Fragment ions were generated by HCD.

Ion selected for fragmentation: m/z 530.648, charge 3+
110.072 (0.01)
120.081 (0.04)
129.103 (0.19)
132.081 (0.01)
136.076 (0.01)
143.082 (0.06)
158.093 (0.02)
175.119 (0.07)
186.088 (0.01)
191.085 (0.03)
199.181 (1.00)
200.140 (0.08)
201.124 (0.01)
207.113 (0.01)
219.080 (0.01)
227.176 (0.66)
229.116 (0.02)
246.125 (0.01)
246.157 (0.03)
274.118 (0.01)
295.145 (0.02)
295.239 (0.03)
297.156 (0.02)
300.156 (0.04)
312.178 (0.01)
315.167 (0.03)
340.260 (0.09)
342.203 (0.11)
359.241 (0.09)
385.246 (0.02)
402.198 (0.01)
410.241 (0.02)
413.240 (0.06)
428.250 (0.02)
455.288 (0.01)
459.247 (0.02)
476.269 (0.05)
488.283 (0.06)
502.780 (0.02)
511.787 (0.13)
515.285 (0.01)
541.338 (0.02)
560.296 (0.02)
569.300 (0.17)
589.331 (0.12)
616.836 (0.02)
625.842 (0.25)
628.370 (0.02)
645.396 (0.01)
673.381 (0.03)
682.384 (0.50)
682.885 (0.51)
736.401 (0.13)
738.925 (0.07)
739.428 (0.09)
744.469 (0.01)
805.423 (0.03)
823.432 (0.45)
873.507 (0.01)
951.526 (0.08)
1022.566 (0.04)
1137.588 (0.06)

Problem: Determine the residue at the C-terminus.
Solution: Arginine, R.

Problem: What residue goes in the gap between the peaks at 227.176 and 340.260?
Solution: The match is leucine or isoleucine (L/I): gap 113.084, residue mass 113.084.

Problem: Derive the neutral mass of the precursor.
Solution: Using (m/z − 1.00728) × 3, the mass is 1588.922 Da.

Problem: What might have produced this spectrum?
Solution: LLILDAKSFTELAR (0.99)

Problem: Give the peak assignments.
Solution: {"120.081": "imm. F", "158.093": "y1-NH3", "175.119": "y1", "199.181": "a2", "200.140": "int AK", "227.176": "b2", "246.157": "y2", "300.156": "int LDA", "315.167": "int DAK", "340.260": "b3", "342.203": "int ILD", "359.241": "y3", "402.198": "int DAKS", "413.240": "int ILDA", "428.250": "int LDAK", "455.288": "int LILD", "476.269": "y8^2", "488.283": "y4", "502.780": "y9-H2O^2", "511.787": "y9^2", "560.296": "y10-H2O^2", "569.300": "y10^2", "589.331": "y5", "616.836": "y11-H2O^2", "625.842": "y11^2", "673.381": "y12-H2O^2", "682.384": "y12^2", "682.885": "y12^2 M+1", "736.401": "y6", "738.925": "y13^2", "739.428": "y13^2 M+1", "805.423": "y7-H2O", "823.432": "y7", "951.526": "y8", "1022.566": "y9", "1137.588": "y10"}

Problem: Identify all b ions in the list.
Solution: b2 and b3.